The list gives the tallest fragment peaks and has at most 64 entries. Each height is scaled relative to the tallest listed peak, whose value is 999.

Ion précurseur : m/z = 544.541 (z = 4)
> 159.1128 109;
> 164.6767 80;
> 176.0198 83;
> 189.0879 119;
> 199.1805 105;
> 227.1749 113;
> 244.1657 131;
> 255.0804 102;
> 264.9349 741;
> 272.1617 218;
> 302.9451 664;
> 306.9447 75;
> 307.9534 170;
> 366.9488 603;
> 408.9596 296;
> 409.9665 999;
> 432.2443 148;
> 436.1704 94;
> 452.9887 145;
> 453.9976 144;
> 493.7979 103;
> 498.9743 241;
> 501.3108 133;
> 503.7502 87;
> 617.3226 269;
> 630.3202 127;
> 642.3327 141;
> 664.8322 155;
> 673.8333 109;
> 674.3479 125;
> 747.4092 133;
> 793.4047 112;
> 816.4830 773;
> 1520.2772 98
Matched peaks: 617.32 y6, 664.83 b12-H2O^2, 432.24 y4, 244.17 y2, 630.32 b11^2, 189.09 a2, 673.83 b12^2
Candidate sequences:
1. DTPKYGLIYHASLVGQTSPK (0.90)
PTMs: none
Theoretical neutral mass: 2174.1372 Da
Bonds covered: 5 of 19
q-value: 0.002
Neutral mass: 2174.135 Da

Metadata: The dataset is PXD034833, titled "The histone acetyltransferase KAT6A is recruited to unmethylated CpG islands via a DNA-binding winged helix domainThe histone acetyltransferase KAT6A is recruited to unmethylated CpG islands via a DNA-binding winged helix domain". Derived from Homo sapiens. The sample: strain: HEK293; material: cells; extract: FLAG immunoprecipitation. Proteolysis: trypsin. Data were collected with HCD fragmentation on Q Exactive HF.